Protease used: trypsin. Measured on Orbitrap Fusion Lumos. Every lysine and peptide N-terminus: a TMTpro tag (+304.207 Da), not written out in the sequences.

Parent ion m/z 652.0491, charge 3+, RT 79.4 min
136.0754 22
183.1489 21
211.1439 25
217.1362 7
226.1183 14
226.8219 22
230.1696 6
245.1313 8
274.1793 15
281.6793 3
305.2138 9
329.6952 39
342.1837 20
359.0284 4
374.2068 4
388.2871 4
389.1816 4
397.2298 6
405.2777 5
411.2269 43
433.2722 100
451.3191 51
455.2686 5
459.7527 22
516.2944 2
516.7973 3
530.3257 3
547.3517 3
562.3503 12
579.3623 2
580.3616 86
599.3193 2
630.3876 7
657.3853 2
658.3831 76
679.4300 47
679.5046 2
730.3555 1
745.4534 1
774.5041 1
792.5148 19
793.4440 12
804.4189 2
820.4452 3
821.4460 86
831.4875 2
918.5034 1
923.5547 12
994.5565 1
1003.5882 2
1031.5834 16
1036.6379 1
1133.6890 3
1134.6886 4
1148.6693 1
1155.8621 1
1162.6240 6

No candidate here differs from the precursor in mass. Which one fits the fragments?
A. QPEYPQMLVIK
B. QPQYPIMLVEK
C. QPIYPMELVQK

Pick B, QPQYPIMLVEK.

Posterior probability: 99%
Ions assigned:
imm(Y): 136.0754
int(PI-CO): 183.1489
int(PI): 211.1439
int(IM-CO): 217.1362
int(PQ): 226.1183
int(IM): 245.1313
y2-H2O^2+: 281.6793
whole tag: 305.2138
int(PIM): 342.1837
int(YPI): 374.2068
int(PQY): 389.1816
a1: 405.2777
b1: 433.2722
y1: 451.3191
int(PIML): 455.2686
b2: 530.3257
y2-H2O: 562.3503
y2: 580.3616
int(PQYPI): 599.3193
a3: 630.3876
b3: 658.3831
y3: 679.4300
int(PQYPIM): 730.3555
y4-H2O: 774.5041
y4: 792.5148
b4-NH3: 804.4189
b4: 821.4460
b5: 918.5034
y5: 923.5547
a6: 1003.5882
b6: 1031.5834
y6: 1036.6379
y7: 1133.6890
y7 isotope: 1134.6886
b7: 1162.6240